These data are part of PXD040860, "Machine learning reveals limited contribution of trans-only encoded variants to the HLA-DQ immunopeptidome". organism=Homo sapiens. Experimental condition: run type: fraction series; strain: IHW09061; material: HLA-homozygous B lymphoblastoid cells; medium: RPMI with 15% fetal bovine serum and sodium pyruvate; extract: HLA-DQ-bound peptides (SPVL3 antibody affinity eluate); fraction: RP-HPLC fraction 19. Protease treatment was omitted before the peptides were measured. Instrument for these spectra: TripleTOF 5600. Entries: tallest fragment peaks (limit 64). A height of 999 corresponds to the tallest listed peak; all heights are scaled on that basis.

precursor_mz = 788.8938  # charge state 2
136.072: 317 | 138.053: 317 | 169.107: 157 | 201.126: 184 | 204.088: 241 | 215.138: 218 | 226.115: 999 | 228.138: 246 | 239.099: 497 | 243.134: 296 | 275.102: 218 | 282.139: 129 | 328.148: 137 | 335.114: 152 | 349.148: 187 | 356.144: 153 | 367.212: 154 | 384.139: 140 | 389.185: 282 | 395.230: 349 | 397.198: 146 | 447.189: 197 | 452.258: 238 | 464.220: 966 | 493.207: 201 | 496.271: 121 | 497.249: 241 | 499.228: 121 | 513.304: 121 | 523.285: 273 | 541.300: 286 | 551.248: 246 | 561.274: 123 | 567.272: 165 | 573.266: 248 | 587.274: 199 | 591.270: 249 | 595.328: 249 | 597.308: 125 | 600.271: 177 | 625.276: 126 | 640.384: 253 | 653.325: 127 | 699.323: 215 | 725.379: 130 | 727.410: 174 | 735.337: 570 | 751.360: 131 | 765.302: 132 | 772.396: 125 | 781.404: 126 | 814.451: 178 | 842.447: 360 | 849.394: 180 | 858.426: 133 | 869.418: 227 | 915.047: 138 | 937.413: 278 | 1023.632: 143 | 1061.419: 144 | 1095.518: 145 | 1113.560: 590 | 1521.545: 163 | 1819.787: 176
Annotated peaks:
y2 +YG	239.099
y4 +PQ	464.220
y5 +S	551.248
y7 +PS	735.337
y9 +SD	937.413
b2 +EL	243.134
b5 +VQA	541.300
b6 +V	640.384
b7 +S	727.410
b8 +D	842.447
b11 +PSS	1113.560
y4-NH3	447.189
b4-H2O	452.258
b5-H2O	523.285
b11-H2O	1095.518
a2	215.138
a5	513.304
a8	814.451
int PQY	389.185
int PSSPQ	497.249
Peptide matches:
#1 ELVQAVSDPSSPQYG, probability 99%
Mods: none | Chemical formula: C68H105N17O26 | Calculated monoisotopic mass: 1575.7417 Da | Explained intensity: 43% | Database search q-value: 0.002 | From protein: Tripeptidyl-peptidase 1 (TPP1, O14773) | Location: 63-77 | Taxon: Homo sapiens